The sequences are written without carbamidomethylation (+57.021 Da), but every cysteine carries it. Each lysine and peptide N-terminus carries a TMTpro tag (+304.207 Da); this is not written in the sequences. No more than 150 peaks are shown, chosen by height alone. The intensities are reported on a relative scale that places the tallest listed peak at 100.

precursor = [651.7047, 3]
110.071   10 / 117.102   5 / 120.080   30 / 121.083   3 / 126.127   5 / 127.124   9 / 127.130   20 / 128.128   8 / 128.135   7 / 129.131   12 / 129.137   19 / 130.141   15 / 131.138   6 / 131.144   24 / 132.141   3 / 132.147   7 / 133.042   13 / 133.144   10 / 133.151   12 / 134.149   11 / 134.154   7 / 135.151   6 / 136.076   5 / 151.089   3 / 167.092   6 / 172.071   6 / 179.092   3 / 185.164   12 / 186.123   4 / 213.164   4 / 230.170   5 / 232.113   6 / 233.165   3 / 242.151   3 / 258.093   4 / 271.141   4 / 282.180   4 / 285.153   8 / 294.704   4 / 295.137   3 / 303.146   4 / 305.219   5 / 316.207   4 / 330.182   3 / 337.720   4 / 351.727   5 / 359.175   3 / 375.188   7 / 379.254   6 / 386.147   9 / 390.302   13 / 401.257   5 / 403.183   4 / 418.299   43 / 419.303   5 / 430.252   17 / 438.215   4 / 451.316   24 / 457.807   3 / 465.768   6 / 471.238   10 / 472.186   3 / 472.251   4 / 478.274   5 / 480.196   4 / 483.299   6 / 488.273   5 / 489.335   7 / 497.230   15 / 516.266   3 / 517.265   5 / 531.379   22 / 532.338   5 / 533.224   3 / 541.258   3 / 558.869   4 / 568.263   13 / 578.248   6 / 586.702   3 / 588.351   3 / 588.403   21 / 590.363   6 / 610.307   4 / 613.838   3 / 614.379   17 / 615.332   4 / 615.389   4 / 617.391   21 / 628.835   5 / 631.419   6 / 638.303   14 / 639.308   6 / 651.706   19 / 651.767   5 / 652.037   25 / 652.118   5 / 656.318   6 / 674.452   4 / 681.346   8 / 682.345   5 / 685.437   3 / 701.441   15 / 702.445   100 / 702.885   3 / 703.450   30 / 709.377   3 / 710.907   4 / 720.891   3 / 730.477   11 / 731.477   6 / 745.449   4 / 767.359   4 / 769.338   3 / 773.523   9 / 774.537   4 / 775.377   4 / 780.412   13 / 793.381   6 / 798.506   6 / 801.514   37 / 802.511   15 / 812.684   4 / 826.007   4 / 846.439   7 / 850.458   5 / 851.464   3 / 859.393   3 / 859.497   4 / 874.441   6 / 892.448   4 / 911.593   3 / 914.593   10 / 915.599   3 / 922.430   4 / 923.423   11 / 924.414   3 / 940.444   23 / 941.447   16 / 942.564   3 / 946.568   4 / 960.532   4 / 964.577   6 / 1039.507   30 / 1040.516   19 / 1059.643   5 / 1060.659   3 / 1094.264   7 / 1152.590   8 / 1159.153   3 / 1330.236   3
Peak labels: 497.230: y4, 568.263: y5, 681.346: y6, 780.412: y7, 940.444: y8, 1039.507: y9, 1152.590: y10, 418.299: b1, 531.379: b2, 588.403: b3, 702.445: b4, 801.514: b5, 914.593: b6, 390.302: a1, 674.452: a4, 773.523: a5, 651.706: p^3, 172.071: internal GN, 271.141: internal GNV, 285.153: internal LGN, 359.175: internal VCV, 110.071: imm(H), 120.080: imm(F), 133.042: imm(C(cam)), 126.127: reporter, 127.124: reporter, 127.130: reporter, 128.128: reporter, 128.135: reporter, 129.131: reporter, 129.137: reporter, 130.141: reporter, 131.138: reporter, 131.144: reporter, 132.141: reporter, 132.147: reporter, 133.144: reporter, 133.151: reporter, 134.149: reporter, 134.154: reporter, 135.151: reporter, 121.083: imm(F)+i, 419.303: b1+i, 652.037: p^3+i, 682.345: y6+i, 703.450: b4+i, 802.511: b5+i, 915.599: b6+i, 941.447: y8+i, 1040.516: y9+i
Ranking:
* LLGNVLVCVLAHHFG, probability 99%
Mods: only the fixed ones; Chemical formula: C84[13C]7H146N22[15N]2O21S; Theoretical neutral mass: 1952.0991 Da; Precursor error: -3.5 ppm; Protein: Hemoglobin subunit beta (HBB, P68871); Species: Homo sapiens; Precursor neutral mass: 1952.092 Da; Cleavage: one end was not made by the enzyme

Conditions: Origin (species): Homo sapiens. Proteolysis was carried out with trypsin. Acquisition: HCD on Orbitrap Astral.